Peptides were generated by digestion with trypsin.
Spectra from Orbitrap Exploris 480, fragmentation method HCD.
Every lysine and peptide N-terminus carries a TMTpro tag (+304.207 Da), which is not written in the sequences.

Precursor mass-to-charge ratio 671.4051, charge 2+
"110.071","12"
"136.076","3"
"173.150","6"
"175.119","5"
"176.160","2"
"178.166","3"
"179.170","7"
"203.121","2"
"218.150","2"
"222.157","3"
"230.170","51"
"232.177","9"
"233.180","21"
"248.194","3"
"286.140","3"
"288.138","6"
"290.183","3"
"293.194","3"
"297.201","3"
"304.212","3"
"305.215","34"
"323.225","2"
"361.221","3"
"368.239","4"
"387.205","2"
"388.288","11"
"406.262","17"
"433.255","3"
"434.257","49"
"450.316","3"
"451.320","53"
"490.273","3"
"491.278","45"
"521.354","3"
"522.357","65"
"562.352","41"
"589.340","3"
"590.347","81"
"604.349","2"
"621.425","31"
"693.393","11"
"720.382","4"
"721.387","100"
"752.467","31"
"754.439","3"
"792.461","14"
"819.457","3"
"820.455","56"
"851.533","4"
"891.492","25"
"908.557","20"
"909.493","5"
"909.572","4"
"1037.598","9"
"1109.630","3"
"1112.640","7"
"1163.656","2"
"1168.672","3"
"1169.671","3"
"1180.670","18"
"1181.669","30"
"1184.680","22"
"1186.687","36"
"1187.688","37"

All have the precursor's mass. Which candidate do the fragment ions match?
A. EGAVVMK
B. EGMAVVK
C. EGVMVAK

Choice C (EGVMVAK). For the b and y ions, the match counts are 6 for A, 6 for B and 12 for C.

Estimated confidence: high
What each peak is: 288.138 [internal-GVM], 305.215 [whole tag], 387.205 [internal-GVMV], 406.262 [a1], 434.257 [b1], 451.320 [y1], 491.278 [b2], 522.357 [y2], 562.352 [a3], 590.347 [b3], 621.425 [y3], 693.393 [a4], 721.387 [b4], 752.467 [y4], 792.461 [a5], 820.455 [b5], 851.533 [y5], 891.492 [b6], 908.557 [y6]